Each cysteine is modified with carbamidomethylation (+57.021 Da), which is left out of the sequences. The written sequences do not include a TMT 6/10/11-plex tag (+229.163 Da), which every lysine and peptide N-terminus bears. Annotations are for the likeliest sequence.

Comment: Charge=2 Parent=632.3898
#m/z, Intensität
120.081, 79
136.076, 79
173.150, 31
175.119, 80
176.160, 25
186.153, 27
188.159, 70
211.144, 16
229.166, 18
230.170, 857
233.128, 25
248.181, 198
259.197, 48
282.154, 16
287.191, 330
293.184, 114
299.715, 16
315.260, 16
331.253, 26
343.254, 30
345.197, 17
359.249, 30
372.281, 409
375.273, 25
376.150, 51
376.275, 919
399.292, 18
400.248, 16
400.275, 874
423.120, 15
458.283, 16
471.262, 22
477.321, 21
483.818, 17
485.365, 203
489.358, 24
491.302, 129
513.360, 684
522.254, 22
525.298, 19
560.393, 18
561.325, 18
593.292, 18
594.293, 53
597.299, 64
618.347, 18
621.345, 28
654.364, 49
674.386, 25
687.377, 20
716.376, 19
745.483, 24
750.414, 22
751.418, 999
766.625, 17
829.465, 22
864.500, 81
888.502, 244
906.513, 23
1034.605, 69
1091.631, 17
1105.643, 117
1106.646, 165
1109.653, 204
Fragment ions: 376.28 y1, 491.30 y2, 654.36 y3, 751.42 y4, 864.50 y5, 287.19 b1, 400.28 b2, 513.36 b3, 888.50 b6, 359.25 y1-NH3, 259.20 a1, 372.28 a2, 485.37 a3, 211.14 int(LP), 376.15 int(PYD), 136.08 imm Y, 230.17 cleaved tag
Best candidate: GLLPYDK
Match confidence: almost certain, 98%
Mods: only the fixed ones
Formula: C54[13C]8H100N10[15N]2O15
Monoisotopic mass: 1262.7640 Da
Error: +0.8 ppm
Precursor neutral mass: 1262.765 Da
Order taken from the database: none

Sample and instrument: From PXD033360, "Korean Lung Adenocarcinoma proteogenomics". Species sampled: Homo sapiens. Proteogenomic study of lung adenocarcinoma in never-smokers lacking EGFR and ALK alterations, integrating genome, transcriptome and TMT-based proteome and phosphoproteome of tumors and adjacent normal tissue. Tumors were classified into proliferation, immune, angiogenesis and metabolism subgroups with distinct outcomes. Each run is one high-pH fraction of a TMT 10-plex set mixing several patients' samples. Digestion of the proteins employed trypsin. Spectra from Q Exactive, fragmentation method HCD.